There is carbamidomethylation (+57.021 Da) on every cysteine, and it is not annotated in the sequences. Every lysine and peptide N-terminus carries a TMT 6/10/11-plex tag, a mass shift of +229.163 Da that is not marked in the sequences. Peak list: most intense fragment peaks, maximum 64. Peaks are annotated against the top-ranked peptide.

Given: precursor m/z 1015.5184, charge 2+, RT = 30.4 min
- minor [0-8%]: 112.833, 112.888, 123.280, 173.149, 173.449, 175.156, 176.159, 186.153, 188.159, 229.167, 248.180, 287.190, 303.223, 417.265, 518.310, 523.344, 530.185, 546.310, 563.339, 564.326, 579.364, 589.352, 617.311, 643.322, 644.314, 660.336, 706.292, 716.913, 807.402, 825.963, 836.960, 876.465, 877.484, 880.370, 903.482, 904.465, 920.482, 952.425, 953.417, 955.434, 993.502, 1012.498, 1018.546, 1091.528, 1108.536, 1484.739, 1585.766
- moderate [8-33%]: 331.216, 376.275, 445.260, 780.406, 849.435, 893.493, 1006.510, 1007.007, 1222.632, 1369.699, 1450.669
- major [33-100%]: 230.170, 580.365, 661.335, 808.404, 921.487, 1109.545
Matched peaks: 230.170 tag ion, 303.223 a1, 331.216 b1, 376.275 y1, 417.265 a2, 445.260 b2, 518.310 a3, 523.344 y2, 530.185 int. PYN[Ammonia-loss]GD, 546.310 b3, 563.339 y3-NH3, 580.365 y3, 643.322 b4-H2O, 644.314 b4-NH3, 661.335 b4, 780.406 a5, 808.404 b5, 849.435 y6, 893.493 a6, 903.482 b6-H2O, 904.465 b6-NH3, 921.487 b6, 1006.510 parent-H2O^2+, 1007.007 parent-NH3^2+, 1012.498 y7, 1018.546 b7, 1091.528 y8-H2O, 1109.545 y8, 1222.632 y9, 1369.699 y10, 1450.669 b11, 1484.739 y11, 1585.766 y12
Putative peptide: TNTDFLPYN[Ammonia-loss]GDGFK
ID confidence: 0.70
Neutral mass: 2029.022 Da

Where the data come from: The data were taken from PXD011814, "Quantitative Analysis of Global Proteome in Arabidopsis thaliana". The sample is from Arabidopsis thaliana. Digestion of the proteins employed trypsin. The mass spectrometer used was Q Exactive, with HCD as the fragmentation method.